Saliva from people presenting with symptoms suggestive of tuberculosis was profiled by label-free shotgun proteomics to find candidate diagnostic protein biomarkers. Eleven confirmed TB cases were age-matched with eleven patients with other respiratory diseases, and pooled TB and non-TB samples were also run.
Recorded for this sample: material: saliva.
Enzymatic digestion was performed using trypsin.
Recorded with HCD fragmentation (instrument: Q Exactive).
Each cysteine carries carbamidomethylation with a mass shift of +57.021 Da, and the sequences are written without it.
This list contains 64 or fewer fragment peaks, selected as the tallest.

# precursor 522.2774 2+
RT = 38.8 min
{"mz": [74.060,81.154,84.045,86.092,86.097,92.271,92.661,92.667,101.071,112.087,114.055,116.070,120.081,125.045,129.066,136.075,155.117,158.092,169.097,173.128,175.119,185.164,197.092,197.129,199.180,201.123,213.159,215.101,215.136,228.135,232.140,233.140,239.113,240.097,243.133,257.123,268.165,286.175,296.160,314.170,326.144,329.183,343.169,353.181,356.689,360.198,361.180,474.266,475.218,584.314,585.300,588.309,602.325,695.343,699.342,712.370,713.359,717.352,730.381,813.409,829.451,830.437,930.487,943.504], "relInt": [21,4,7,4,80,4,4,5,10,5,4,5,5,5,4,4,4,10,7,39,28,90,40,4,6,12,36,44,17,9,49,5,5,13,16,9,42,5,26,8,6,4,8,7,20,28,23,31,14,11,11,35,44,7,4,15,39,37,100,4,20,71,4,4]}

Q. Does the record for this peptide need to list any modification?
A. Yes, report acetylation on the N-terminus.

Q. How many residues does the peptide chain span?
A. Number of residues: 9.

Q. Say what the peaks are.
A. 175.119 y1; 232.140 y2; 361.180 y3; 474.266 y4; 602.325 y5; 730.381 y6; 829.451 y7; 114.055 b1; 215.101 b2; 314.170 b3; 158.092 y1-NH3; 343.169 y3-H2O; 584.314 y5-H2O; 585.300 y5-NH3; 712.370 y6-H2O; 713.359 y6-NH3; 356.689 y6-H2O^2; 197.092 b2-H2O; 296.160 b3-H2O; 286.175 a3; 173.128 int(TV-CO); 201.123 int(TV); 215.136 int(LE-CO); 228.135 int(VQ); 243.133 int(LE); 257.123 int(QQ); 329.183 int(TVQ); 74.060 Imm-T; 84.045 Imm-E-H2O; 86.097 Imm-L/I; 101.071 Imm-Q; 112.087 Imm-R-NH3

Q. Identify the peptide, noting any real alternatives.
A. [Acetyl]-ATVQQLEGR (99%)
Further peaks fit a co-eluting peptide: VILEIDNAR, 2+, precursor 521.80. Ions: 213.159 b2; 360.198 y3; 588.309 y5; 717.352 y6; 830.437 y7